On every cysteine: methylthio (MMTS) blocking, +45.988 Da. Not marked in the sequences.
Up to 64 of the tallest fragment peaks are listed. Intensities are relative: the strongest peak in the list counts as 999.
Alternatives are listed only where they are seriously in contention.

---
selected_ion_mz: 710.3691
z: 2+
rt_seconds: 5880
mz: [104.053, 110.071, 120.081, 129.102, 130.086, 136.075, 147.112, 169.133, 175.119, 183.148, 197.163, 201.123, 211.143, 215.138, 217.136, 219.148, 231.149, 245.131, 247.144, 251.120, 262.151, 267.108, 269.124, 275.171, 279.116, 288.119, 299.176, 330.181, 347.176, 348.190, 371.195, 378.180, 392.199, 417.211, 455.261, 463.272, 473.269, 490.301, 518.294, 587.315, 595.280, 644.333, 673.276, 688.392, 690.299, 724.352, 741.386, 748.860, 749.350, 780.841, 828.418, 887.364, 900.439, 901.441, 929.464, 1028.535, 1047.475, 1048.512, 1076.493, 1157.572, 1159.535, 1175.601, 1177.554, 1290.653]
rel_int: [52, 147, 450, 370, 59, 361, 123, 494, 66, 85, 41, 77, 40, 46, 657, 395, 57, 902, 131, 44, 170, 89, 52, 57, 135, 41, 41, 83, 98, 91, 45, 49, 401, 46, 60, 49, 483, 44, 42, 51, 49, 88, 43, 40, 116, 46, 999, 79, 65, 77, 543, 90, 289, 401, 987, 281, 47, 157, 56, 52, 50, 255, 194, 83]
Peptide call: LMFVTSPGNPTGAK
How sure: high, 99%
Calculated monoisotopic mass: 1418.7228 Da | Error: +0.6 ppm | Explained intensity: 67% | Cleavages seen: 10 of 13 | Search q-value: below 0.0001 | Protein: Histidinol-phosphate aminotransferase (HIS5, P07172) | Residues: 167-180 | Species: Saccharomyces cerevisiae | Precursor neutral mass: 1418.724 Da | Stretches of unproven order: L1-M2, P10-T11, G12-A13
Annotated peaks: 104.053 (immonium M), 120.081 (immonium F), 129.102 (y1-H2O), 130.086 (y1-NH3), 147.112 (y1), 201.123 (y2-NH3), 217.136 (a2), 219.148 (int. FV-CO), 245.131 (b2), 247.144 (int. FV), 251.120 (int. MF-CO), 269.124 (int. PGN), 275.171 (y3), 279.116 (int. MF), 330.181 (int. FVT-H2O), 348.190 (int. FVT), 371.195 (y8++), 378.180 (int. MFV), 392.199 (b3), 455.261 (y5-H2O), 473.269 (y5), 587.315 (y6), 644.333 (y7), 741.386 (y8), 828.418 (y9), 929.464 (y10), 1028.535 (y11), 1175.601 (y12)

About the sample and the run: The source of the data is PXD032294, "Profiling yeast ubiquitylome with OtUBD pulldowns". The sample was sourced from Saccharomyces cerevisiae. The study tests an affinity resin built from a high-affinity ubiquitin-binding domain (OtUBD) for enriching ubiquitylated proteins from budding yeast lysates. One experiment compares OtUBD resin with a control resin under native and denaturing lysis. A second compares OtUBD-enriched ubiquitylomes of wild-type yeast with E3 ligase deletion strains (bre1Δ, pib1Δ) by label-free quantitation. The sample: material: whole cell lysate, affinity pulldown eluate; medium: YPD; time: mid-exponential phase. Proteins were proteolysed with trypsin. What were the spectra measured on? Q Exactive.